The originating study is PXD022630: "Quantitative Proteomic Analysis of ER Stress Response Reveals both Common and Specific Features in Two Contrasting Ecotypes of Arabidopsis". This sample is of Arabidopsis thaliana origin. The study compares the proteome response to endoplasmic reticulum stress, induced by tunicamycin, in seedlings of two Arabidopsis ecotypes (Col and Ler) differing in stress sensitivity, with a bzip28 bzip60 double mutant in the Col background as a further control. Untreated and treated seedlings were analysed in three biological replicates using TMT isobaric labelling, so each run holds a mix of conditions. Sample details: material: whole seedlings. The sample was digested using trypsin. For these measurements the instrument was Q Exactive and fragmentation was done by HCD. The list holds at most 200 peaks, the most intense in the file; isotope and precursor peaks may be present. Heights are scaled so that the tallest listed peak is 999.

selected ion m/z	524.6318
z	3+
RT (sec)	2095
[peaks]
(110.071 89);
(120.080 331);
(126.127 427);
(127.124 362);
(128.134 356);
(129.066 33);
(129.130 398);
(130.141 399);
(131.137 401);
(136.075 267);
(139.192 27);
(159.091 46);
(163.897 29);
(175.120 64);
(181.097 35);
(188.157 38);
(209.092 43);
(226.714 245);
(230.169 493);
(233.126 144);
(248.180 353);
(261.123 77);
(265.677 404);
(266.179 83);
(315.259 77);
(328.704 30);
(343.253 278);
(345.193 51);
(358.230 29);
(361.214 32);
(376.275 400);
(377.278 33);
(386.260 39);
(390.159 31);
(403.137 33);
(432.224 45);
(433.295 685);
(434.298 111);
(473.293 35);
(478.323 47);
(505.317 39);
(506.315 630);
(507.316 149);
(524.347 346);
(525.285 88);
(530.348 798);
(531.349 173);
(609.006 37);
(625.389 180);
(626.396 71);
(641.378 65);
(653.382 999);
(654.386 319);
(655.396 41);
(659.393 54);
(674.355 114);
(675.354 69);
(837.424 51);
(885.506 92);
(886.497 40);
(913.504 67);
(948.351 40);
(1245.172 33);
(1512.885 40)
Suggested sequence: (+229.16)-LYFPYEPGK(+229.16), probability 99%
Precursor error: -4.2 ppm | Matched intensity: 82% | Bonds covered: 7 of 8 | Precursor neutral mass: 1570.874 Da | Order taken from the database: P4-Y5
Ions assigned: 376.275 y1 | 433.295 y2 | 530.348 y3 | 265.677 y3^2 | 659.393 y4 | 343.253 b1 | 506.315 b2 | 653.382 b3 | 913.504 b5 | 641.378 y4-H2O | 315.259 a1 | 478.323 a2 | 625.389 a3 | 885.506 a5 | 233.126 int. PY-CO | 261.123 int. PY | 390.159 int. PYE | 120.080 imm F | 136.075 imm Y | 230.169 cleaved tag | 126.127 reporter ion | 127.124 reporter ion | 128.134 reporter ion | 129.130 reporter ion | 130.141 reporter ion | 131.137 reporter ion | 266.179 y3^2 isotope | 377.278 y1 isotope | 434.298 y2 isotope | 507.316 b2 isotope | 531.349 y3 isotope | 626.396 a3 isotope | 654.386 b3 isotope | 655.396 b3 2nd isotope | 886.497 a5 isotope